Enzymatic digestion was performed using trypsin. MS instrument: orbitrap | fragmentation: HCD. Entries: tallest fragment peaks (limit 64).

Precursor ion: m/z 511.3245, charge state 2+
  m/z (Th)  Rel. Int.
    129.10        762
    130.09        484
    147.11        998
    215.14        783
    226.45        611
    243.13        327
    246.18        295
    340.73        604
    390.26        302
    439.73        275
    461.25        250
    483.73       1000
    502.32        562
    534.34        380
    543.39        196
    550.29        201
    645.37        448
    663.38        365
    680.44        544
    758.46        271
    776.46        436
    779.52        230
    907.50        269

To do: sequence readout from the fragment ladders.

From precursor m/z 511.3245 and charge 2+, the neutral mass comes to 1020.634 Da.

Reading the y ions from the C-terminus, with water plus a proton (19.018) as the start:
y1 147.11: +128.09 = K
y2 246.18: +99.07 = V
y 543.39: +297.21 = an open gap
y 680.44: +137.05 = H
y 779.52: +99.08 = V
From the last y ion up to MH+: 242.12 = maybe E + L/I, or K + N; order not shown

b series, read from the N-terminus, starting from a proton (1.007):
b2 243.13: +242.12 = maybe E + L/I, or K + N; order not shown
b 550.29: +307.16 = an open gap
b 663.38: +113.09 = L/I
b 776.46: +113.08 = L/I
How far from the last b ion to MH+ minus water? 227.17 = maybe K + V; order not shown

Joining the ladders at b 550.29 and y 543.39: 71.03 = A

Result: [242.12]VHALLVK, incomplete where a mass is shown. Any L could be I.

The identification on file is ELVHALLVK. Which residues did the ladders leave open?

Gap 242.12 -> EL (242.127)
The whole peptide comes to 1020.633 Da, against 1020.634 measured.

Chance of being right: 99%
Fragment ions:
mz,ion
147.11,y1
215.14,a2
129.10,y1-H2O
340.73,y6(2+)
502.32,precursor-H2O(2+)
680.44,y6
130.09,y1-NH3
645.37,b6-H2O
776.46,b7
663.38,b6
243.13,b2
390.26,y7(2+)
246.18,y2
758.46,b7-H2O
461.25,b4-H2O
779.52,y7
550.29,b5
543.39,y5